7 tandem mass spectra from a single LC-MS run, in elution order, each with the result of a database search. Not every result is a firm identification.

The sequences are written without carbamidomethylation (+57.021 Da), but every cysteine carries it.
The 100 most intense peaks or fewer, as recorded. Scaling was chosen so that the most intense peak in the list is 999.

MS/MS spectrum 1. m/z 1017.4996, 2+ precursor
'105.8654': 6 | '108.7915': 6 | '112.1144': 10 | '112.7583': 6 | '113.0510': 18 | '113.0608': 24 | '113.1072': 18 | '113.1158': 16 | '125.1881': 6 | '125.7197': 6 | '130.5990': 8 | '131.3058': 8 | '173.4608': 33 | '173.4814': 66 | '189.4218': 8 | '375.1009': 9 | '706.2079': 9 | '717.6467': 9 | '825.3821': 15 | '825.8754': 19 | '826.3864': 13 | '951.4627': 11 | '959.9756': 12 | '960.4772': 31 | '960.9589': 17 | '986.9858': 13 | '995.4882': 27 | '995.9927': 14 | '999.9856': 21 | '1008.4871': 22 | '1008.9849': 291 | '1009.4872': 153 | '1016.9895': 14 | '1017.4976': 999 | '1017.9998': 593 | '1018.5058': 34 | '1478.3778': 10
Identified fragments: no assignments
Peptide: unknown

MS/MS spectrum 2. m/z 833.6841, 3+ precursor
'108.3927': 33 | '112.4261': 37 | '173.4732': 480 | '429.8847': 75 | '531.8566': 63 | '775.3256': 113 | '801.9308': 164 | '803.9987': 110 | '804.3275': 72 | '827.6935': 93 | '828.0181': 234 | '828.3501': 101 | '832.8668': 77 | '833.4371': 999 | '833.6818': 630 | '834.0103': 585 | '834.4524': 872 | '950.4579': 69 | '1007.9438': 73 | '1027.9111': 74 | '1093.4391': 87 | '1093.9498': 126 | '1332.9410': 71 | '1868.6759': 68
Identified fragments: no assignments
Peptide: no reliable match

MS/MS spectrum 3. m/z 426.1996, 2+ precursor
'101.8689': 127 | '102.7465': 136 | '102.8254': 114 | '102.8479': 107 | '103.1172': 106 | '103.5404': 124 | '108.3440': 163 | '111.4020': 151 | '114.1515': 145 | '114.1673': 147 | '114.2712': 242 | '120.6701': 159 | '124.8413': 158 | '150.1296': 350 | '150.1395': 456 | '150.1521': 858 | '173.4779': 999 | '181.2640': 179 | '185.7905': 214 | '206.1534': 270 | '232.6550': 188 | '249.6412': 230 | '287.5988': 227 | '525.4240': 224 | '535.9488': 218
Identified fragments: no assignments
Peptide: not identified

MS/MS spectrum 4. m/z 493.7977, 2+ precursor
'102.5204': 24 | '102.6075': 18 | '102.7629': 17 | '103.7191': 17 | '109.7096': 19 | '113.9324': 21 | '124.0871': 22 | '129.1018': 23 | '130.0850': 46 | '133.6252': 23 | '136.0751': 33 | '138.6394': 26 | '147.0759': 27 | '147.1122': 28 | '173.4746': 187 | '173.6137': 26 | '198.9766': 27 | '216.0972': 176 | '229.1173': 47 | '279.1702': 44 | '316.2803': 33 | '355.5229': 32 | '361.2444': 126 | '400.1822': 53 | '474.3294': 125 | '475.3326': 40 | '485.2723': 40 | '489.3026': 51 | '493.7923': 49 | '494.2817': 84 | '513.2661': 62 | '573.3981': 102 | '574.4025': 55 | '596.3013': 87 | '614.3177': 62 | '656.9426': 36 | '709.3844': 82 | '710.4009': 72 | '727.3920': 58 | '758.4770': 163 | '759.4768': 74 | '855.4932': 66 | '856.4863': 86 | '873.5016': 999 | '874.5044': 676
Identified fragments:
y1-H2O 129.10
y1-NH3 130.09
y1 147.11
b2 229.12
y5-NH3^2 279.17
precursor^2 493.79
b7-H2O 709.38
b7 727.39
y7 758.48
y7 iso1 759.48
y8-H2O 855.49
y8 873.50
y8 iso1 874.50
Peptide: LDALISNLK
Conf.: 60%
Competing matches: none of these (40%)

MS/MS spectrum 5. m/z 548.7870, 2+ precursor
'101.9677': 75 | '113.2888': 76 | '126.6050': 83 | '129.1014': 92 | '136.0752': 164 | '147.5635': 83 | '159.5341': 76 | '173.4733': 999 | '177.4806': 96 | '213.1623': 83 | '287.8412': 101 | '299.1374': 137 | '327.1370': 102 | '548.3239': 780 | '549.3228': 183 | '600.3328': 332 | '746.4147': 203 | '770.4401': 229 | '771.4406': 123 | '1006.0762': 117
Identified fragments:
y1-H2O 129.10
immonium Y 136.08
a2 299.14
b2 327.14
y5 600.33
y7 770.44
y7 iso1 771.44
Peptide: YYGIPDLQK
Conf.: 70%
Competing matches: none of these (30%)

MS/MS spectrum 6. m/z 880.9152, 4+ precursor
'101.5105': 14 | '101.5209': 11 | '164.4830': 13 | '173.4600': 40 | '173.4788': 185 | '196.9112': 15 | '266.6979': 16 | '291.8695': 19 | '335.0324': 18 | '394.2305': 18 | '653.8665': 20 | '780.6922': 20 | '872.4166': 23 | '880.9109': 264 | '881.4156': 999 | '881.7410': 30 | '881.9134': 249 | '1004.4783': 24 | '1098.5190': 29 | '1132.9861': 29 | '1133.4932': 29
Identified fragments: no assignments
Peptide: unidentified

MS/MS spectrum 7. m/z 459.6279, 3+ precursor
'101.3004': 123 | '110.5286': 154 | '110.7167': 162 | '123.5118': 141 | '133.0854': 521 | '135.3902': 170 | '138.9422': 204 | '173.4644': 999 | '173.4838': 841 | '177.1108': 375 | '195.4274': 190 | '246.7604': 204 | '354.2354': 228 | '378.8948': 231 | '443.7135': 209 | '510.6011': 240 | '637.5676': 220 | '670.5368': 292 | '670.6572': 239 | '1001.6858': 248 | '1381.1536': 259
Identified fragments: no assignments
Peptide: none found

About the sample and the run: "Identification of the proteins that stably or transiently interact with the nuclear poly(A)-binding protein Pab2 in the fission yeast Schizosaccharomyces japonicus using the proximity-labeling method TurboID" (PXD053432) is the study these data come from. Sampled organism(s): Schizosaccharomyces japonicus. The study asks which proteins stably or transiently associate with the nuclear poly(A)-binding protein Pab2 in fission yeast Schizosaccharomyces japonicus, as part of work on Pab2's role in centromeric heterochromatin. Biotinylated proteins from a strain expressing Pab2-TurboID were compared with those from the untagged parental strain. Recorded for this sample: material: vegetative cells; genotype: parental strain (untagged); treatment: no bait (parental control); extract: streptavidin enrichment of biotinylated proteins. Digestion enzyme: trypsin. Acquisition: HCD on Orbitrap Fusion.